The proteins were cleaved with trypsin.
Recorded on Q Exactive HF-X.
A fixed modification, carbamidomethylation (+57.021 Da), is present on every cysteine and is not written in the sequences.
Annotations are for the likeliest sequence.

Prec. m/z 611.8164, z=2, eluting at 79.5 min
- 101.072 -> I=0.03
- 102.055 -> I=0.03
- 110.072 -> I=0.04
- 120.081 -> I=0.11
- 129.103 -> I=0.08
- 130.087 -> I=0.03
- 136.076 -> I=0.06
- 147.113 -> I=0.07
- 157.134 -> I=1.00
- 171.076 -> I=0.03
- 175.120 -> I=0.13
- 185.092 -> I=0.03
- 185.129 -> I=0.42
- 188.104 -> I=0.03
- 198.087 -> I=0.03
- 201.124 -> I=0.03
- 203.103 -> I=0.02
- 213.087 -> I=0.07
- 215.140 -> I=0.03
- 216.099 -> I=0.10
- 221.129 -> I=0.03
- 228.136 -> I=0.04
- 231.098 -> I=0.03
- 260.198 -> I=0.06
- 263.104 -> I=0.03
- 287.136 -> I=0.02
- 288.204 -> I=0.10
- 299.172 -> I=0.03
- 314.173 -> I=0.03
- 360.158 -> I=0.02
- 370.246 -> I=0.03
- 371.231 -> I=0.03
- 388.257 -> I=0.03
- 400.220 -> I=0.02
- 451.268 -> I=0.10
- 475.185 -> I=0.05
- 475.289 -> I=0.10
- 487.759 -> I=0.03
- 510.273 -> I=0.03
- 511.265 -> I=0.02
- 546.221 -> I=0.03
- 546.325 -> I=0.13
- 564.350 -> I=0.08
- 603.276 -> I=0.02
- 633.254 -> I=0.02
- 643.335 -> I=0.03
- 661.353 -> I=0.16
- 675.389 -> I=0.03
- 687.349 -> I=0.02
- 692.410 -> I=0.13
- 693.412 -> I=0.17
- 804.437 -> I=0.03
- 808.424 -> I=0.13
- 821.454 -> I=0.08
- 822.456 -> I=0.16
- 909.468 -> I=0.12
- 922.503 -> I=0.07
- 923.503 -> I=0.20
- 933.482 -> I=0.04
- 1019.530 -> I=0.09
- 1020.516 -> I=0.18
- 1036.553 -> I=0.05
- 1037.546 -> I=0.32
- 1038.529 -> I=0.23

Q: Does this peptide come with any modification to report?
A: No modifications to list.

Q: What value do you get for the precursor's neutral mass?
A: A neutral mass of 1221.618 Da follows from (m/z − 1.00728) × 2.

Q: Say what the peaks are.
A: [(147.113, "y1 +K"), (260.198, "y2 +L"), (388.257, "y3 +Q"), (475.289, "y4 +S"), (546.325, "y5 +A"), (661.353, "y6 +D"), (808.424, "y7 +F"), (909.468, "y8 +T"), (185.129, "b2 +AI"), (314.173, "b3 +E"), (129.103, "y1-H2O"), (130.087, "y1-NH3"), (370.246, "y3-H2O"), (371.231, "y3-NH3"), (157.134, "a2"), (188.104, "SQ-CO internal"), (198.087, "SQ-H2O internal"), (203.103, "ET-CO internal"), (213.087, "ET-H2O internal"), (216.099, "SQ internal"), (231.098, "ET internal"), (263.104, "FD internal"), (287.136, "ASQ internal"), (400.220, "ASQL internal"), (101.072, "Q immonium"), (102.055, "E immonium"), (120.081, "F immonium")]

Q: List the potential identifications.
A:
- AIETFDASQLK | 0.99